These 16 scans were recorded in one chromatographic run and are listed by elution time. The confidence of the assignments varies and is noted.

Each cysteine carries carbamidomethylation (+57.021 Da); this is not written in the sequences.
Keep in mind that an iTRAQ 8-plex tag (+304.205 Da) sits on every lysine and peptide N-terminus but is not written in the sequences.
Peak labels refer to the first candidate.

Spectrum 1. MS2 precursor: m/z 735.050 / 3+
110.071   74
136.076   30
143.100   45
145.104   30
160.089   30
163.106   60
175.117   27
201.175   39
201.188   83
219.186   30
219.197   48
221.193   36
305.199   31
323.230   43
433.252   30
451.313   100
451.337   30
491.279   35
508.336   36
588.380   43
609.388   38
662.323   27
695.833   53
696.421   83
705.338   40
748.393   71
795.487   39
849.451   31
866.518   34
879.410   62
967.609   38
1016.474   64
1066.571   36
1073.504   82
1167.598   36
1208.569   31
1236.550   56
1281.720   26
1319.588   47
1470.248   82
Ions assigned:
451.313,y1 +K
508.336,y2 +G
609.388,y3 +T
305.199,y3++
696.421,y4 +S
795.487,y5 +V
866.518,y6 +A
491.279,b2 +GE
879.410,b5 +QEM
1016.474,b6 +H
1073.504,b7 +G
1236.550,b8 +Y
1319.588,b9-H2O
695.833,b10-H2O++
1208.569,a8
110.071,imm H
136.076,imm Y
Peptide call: GEQEMHGYTAVSTGK
Conf.: confident, 99%
Modified residues: only the fixed ones; Calculated mass: 2202.1200 Da; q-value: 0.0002

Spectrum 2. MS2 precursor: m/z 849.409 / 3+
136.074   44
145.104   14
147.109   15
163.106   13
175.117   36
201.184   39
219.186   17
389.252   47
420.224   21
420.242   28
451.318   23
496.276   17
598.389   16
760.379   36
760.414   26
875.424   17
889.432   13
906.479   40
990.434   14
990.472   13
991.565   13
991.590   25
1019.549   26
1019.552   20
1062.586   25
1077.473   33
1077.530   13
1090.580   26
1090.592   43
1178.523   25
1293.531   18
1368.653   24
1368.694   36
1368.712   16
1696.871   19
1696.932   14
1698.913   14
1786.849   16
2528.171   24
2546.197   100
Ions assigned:
175.117,y1 +R
389.252,y3 +IT
875.424,y7
990.434,y8 +D
1077.473,y9 +S
1178.523,y10 +T
1293.531,y11 +D
420.242,b1 +D
906.479,b5
1019.552,b6 +L
1090.592,b7 +A
1368.694,b9 +YD
1786.849,b13
889.432,b5-NH3
991.565,a6
2546.197,precursor
136.074,imm Y
Peptide call: DRWSGLAYDTSDDQQDITR
Conf.: confident, 99%
Modified residues: only the fixed ones; Calculated mass: 2545.1988 Da; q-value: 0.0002; Protein: Ribulose bisphosphate carboxylase/oxygenase activase, chloroplastic (Ahy_A02g007075, A0A445EBQ2)

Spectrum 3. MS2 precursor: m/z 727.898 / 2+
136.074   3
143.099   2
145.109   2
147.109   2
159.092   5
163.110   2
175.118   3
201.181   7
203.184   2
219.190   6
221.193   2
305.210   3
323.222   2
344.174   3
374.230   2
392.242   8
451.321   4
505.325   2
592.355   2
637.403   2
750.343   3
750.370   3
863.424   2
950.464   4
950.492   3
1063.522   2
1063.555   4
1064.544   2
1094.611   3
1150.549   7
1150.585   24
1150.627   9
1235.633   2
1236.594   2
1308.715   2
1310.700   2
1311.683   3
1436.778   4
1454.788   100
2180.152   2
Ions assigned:
175.118,y1 +R
750.343,y6
863.424,y7 +I
950.464,y8 +S
1063.555,y9 +L
392.242,b1 +S
505.325,b2 +L
592.355,b3 +S
344.174,y2-NH3
1454.788,precursor
159.092,imm W
305.210,cleaved tag
Peptide call: SLSISTSNWR
Conf.: confident, 99%
Modified residues: only the fixed ones; Calculated mass: 1453.7832 Da; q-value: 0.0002; Protein: Carbamoyl phosphate synthase small chain, chloroplastic (Ahy_A10g048554, A0A445B5D2)

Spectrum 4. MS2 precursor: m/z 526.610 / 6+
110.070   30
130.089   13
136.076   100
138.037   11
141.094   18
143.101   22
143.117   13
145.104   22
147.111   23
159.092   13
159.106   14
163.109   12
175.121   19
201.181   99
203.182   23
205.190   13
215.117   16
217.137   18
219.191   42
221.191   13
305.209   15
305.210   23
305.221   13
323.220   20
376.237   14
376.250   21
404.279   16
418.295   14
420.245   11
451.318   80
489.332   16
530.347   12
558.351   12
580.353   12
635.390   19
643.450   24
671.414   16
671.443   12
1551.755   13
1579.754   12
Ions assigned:
451.318,y1 +K
580.353,y2 +E
1579.754,b8-H2O
136.076,imm Y
305.210,cleaved tag
Peptide call: KDDDRDDEAEYSPFLGIEK
Conf.: tentative, 55%
Close rivals: LFPAIAARRIHCSSSDEDEDEK - doubtful, 10%
More than one sequence is compatible with the scan.

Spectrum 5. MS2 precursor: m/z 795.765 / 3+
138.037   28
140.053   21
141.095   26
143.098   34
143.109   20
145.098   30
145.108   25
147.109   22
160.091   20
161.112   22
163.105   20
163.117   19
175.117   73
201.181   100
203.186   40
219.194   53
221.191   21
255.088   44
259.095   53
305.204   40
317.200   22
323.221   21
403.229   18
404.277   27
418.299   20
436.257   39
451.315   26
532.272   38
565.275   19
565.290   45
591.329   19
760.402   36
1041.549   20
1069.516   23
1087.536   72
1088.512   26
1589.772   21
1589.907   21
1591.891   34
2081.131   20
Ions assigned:
175.117,y1 +R
403.229,y3 +ID
532.272,y4 +E
1087.536,y9
436.257,b1 +M
565.290,b2 +E
1069.516,y9-H2O
Peptide call: MEITSKPTELDEIDR
Conf.: fairly confident, 90%
Modified residues: only the fixed ones; Calculated mass: 2384.2719 Da; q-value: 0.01

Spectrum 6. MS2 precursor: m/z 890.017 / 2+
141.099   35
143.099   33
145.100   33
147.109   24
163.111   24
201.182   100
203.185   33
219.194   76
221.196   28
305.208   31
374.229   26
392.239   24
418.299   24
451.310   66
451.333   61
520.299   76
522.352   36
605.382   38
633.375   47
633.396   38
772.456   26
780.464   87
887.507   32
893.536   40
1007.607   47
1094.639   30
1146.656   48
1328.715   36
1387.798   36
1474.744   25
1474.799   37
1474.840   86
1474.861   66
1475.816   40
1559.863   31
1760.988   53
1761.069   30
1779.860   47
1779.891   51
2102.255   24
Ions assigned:
451.310,y1 +K
522.352,y2 +A
772.456,y4 +SY
1146.656,y7 +FIN
1387.798,y9 +QL
392.239,b1 +S
520.299,b2 +Q
633.396,b3 +L
780.464,b4 +F
893.536,b5 +I
1328.715,b9
605.382,a3
Peptide call: SQLFINSYAK
Conf.: confident, 99%
Modified residues: only the fixed ones; Calculated mass: 1778.0188 Da; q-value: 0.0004

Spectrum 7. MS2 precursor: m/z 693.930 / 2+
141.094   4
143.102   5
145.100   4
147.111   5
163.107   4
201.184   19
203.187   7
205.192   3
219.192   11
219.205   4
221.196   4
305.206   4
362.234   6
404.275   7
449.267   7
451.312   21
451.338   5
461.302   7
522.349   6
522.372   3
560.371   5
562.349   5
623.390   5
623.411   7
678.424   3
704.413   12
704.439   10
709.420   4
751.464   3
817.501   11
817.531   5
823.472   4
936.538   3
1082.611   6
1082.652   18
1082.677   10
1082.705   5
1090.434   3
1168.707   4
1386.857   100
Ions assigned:
451.312,y1 +K
362.234,b1 +G
449.267,b2 +S
562.349,b3 +I
709.420,b4 +F
823.472,b6 +GG
936.538,b7 +L
1386.857,precursor
Peptide call: GSIFGGLK
Conf.: fairly confident, 85%
Modified residues: only the fixed ones; Calculated mass: 1385.8492 Da; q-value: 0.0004

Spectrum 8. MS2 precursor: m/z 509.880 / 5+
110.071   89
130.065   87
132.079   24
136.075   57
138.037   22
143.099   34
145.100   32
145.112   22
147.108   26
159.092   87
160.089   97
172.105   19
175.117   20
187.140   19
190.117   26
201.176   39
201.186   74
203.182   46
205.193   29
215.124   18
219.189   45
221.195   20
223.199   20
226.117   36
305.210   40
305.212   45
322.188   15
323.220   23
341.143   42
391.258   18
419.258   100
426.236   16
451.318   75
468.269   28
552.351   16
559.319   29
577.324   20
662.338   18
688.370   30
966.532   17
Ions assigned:
451.318,y1 +K
966.532,y5
419.258,b1 +N
688.370,b3-H2O
391.258,a1
322.188,internal LAH
341.143,internal PQD
110.071,imm H
136.075,imm Y
159.092,imm W
305.212,cleaved tag
Peptide call: NWTIPQDLAHVHNYTK
Conf.: tentative, 60%

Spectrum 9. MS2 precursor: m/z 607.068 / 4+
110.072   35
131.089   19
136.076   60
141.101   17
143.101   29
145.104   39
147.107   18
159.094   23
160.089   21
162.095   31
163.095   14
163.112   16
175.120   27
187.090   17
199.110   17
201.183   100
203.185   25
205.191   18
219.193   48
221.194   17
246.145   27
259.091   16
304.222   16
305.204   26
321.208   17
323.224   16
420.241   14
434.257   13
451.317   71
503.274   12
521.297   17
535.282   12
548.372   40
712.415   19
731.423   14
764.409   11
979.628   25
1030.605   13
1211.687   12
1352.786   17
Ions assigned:
451.317,y1 +K
548.372,y2 +P
434.257,b1 +E
521.297,b2 +S
731.423,b4 +PL
503.274,b2-H2O
136.076,imm Y
Peptide call: ESPLEYNEYAVYDPK
Conf.: fairly confident, 90%
Modified residues: only the fixed ones; Calculated mass: 2424.2310 Da; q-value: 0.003; Protein: Poly [ADP-ribose] polymerase (Ahy_A03g017030, A0A445E5A9)

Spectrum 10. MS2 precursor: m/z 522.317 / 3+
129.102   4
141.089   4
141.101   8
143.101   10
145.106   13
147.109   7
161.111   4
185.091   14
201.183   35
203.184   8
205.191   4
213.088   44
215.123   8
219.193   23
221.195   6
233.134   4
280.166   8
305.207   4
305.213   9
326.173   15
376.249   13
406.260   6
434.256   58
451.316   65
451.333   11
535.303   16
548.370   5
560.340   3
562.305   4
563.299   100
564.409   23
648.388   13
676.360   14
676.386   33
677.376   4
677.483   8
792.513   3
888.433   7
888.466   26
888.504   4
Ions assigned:
451.316,y1 +K
564.409,y2 +L
677.483,y3 +L
792.513,y4 +D
434.256,b1 +E
563.299,b2 +E
676.386,b3 +I
888.466,b5 +PD
406.260,a1
535.303,a2
648.388,a3
185.091,internal PD-CO
213.088,internal PD
326.173,internal IPD
305.213,cleaved tag
Peptide call: EEIPDLLK
Conf.: confident, 99%
Modified residues: only the fixed ones; Calculated mass: 1563.9333 Da; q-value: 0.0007

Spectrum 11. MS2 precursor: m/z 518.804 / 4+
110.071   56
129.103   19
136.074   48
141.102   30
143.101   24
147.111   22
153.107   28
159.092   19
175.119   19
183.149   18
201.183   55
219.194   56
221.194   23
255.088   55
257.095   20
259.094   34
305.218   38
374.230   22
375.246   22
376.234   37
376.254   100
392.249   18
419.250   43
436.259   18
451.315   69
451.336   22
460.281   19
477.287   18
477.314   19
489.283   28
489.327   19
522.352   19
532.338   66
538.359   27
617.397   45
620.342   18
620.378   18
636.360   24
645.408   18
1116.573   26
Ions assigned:
451.315,y1 +K
1116.573,y6
376.254,b1 +A
489.327,b2 +L
617.397,b3 +Q
538.359,b7-H2O++
110.071,imm H
Peptide call: ALQLLLHDEHFK
Conf.: tentative, 55%
Close rivals: RRYGLLGLNGCGK - doubtful, 10%
More than one sequence is compatible with the scan.

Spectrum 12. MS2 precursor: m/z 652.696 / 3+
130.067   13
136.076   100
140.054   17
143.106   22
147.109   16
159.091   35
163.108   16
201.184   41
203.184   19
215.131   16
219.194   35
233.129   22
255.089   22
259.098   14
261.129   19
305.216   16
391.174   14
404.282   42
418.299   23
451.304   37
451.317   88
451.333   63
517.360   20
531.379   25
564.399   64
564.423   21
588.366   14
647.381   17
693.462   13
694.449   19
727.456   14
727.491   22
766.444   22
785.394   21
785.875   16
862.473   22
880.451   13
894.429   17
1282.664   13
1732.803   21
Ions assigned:
451.317,y1 +K
564.399,y2 +L
727.456,y3 +Y
404.282,b1 +V
517.360,b2 +L
862.473,b5-H2O
136.076,imm Y
159.091,imm W
Peptide call: VLM(ox)ESWYYLK
Conf.: confident, 98%
Modified residues: oxidation on M3; Calculated mass: 1955.0688 Da; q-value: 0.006

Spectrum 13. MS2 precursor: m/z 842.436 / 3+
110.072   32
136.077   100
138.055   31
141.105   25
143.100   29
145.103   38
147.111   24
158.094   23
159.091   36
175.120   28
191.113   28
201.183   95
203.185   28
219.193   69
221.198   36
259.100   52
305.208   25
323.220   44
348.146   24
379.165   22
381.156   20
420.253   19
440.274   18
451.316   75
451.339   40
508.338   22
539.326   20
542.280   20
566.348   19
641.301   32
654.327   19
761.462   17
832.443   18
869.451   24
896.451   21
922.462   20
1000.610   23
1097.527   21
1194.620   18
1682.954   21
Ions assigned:
451.316,y1 +K
508.338,y2 +G
896.451,b6
1097.527,b9 +SGG
136.077,imm Y
Peptide call: NFAAGMSGGIAYVLDMDGK
Conf.: fairly confident, 90%
Modified residues: only the fixed ones; Calculated mass: 2524.2915 Da; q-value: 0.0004

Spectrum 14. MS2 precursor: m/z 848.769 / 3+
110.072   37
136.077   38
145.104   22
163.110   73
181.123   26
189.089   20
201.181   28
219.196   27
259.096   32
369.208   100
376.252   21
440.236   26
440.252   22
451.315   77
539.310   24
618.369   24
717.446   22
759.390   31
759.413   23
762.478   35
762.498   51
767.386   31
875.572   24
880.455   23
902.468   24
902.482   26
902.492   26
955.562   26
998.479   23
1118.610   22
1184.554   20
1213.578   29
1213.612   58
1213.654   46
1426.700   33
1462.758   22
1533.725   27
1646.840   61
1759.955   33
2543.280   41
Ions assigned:
998.479,y8
1184.554,y10 +GE
1426.700,y12 +LE
376.252,b1 +A
618.369,b3 +LE
717.446,b4 +V
955.562,b6 +TH
1118.610,b7 +Y
110.072,imm H
136.077,imm Y
Peptide call: ALEVTHYLEGENYVFWGGR
Conf.: fairly confident, 90%
Modified residues: only the fixed ones; Calculated mass: 2543.2752 Da; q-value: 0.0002

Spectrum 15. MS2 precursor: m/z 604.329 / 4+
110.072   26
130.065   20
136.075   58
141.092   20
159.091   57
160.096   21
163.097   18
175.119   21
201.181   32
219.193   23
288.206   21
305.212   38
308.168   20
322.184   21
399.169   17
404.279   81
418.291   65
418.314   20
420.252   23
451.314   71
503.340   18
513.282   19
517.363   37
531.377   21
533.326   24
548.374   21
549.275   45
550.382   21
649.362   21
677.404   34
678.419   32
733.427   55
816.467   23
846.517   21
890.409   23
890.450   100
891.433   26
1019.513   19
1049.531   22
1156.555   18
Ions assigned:
175.119,y1 +R
288.206,y2 +L
890.450,y8
1156.555,y10 +HE
404.279,b1 +V
517.363,b2 +L
733.427,b4 +TD
846.517,b5 +L
308.168,internal GLH
110.072,imm H
305.212,cleaved tag
Peptide call: VLTDLIEGLHEPASSMELR
Conf.: fairly confident, 90%
Modified residues: only the fixed ones; Calculated mass: 2413.2830 Da; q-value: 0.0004; Protein: phosphoglucomutase (alpha-D-glucose-1,6-bisphosphate-dependent) (DS421_19g665750, A0A6B9VAR4)

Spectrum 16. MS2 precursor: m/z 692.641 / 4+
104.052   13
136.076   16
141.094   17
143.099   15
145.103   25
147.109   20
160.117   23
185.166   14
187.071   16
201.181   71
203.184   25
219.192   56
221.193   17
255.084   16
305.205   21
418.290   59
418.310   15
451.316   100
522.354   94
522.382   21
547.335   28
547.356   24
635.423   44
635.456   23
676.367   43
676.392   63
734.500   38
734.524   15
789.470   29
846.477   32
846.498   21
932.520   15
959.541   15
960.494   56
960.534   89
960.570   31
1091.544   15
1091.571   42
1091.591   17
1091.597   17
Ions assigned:
451.316,y1 +K
522.354,y2 +A
734.500,y4 +VI
418.290,b1 +L
547.335,b2 +E
676.392,b3 +E
789.470,b4 +L
846.477,b5 +G
960.534,b6 +N
1091.571,b7 +M
187.071,internal DA
104.052,imm M
Peptide call: LEELGNMLTGLDAGDSIVIAK
Conf.: confident, 99%
Modified residues: only the fixed ones; Calculated mass: 2766.5299 Da; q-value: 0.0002

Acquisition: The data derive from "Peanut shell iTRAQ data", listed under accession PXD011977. Sample: Arachis hypogaea. Experimental condition: run type: fraction series; material: shell; extract: high-pH reversed-phase peptide fraction; itraq channels: mixed treatment conditions. Digest: trypsin. Source instrument: TripleTOF 5600.